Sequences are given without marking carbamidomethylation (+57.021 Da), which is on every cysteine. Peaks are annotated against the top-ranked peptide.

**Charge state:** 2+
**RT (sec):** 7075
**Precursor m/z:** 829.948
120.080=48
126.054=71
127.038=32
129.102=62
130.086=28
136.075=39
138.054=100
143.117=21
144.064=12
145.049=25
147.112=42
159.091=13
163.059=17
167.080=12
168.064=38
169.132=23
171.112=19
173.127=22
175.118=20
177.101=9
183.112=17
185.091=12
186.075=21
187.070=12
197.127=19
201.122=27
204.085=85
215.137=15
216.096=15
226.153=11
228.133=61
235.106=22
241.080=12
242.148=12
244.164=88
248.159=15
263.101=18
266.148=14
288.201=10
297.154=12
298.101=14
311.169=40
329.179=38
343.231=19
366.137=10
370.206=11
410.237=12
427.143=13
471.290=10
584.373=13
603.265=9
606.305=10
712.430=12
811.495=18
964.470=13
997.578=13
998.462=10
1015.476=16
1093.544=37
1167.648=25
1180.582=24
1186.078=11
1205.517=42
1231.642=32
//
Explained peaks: 147.112 y_1 +K; 244.164 y_2 +P; 343.231 y_3 +V; 471.290 y_4 +Q; 584.373 y_5 +L; 712.430 y_6 +Q; 811.495 y_7 +V; 997.578 y_8 +W; 1231.642 y_10 +SM[+15.9949]; 228.133 b_2 +LN; 329.179 b_3 +T; 129.102 y_1-H2O; 130.086 y_1-NH3; 226.153 y_2-H2O; 1167.648 y_10-CH4SO; 311.169 b_3-H2O; 410.237 b_4-H2O; 370.206 internal QLQ; 159.091 W immonium
Top hit: LNTVSM[+15.9949]WVQLQVPK
Probability: 99%
Runners-up: none
Chemical formula: C75H123N19O21S; Monoisotopic mass: 1657.8862 Da; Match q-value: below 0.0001; From protein: Proteasome activator complex subunit 1 (PSME1, A0A671VJV3); Protein positions: 153-166; Order taken from the database: L1-N2, S5-M6

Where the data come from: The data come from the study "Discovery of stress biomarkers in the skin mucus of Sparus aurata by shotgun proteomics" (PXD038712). Sample origin: Sparus aurata. The protease here was trypsin. Acquired on Q Exactive.